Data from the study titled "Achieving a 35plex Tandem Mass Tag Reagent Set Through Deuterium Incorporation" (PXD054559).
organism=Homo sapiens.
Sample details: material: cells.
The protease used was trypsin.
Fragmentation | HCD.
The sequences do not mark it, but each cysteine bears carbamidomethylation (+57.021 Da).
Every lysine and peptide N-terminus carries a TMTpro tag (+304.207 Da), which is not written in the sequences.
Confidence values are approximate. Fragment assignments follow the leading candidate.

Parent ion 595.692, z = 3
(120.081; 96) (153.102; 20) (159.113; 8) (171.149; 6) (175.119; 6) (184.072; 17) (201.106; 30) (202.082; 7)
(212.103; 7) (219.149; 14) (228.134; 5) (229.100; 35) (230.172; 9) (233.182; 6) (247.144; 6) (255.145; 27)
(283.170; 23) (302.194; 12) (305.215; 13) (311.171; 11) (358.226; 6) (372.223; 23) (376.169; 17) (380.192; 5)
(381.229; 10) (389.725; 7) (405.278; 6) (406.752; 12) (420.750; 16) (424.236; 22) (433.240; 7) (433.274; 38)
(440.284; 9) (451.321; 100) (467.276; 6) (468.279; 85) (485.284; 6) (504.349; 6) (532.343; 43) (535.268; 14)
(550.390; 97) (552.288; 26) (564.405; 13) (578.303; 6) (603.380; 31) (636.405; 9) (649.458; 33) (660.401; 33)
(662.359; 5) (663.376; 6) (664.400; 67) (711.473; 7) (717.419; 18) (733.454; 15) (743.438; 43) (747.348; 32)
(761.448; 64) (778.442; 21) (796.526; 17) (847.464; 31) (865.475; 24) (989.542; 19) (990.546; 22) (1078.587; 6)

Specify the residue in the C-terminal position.
Lysine, i.e. K.

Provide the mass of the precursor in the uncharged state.
Mass (neutral) 1784.054 Da, computed as (m/z − 1.00728) × 3.

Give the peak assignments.
451.32 y1
550.39 y2
120.08 Imm-F
761.45 b5
743.44 b5-18
532.34 b2
433.27 b1
229.10 int(PM)
660.40 b4
649.46 y3
603.38 b3
201.11 int(PM-28)
990.55 b7 M+1
989.54 b7
796.53 y4
376.17 int(PMF)
733.45 a5
219.15 int(FV-28)
305.22 tag ion
247.14 int(FV)
405.28 a1
504.35 a2
228.13 int(VAG)

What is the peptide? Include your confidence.
QVAGTPMFVVK
Probability: 99%

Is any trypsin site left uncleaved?
Count: 0.

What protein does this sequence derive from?
Elongation factor 2 (EEF2, P13639), residues 775 to 785.

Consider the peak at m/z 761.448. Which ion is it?
The m/z 761.448 peak is b5, meaning the first 5 residues (QVAGT), charge 1+.

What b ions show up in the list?
b1, b2, b3, b4, b5 and b7.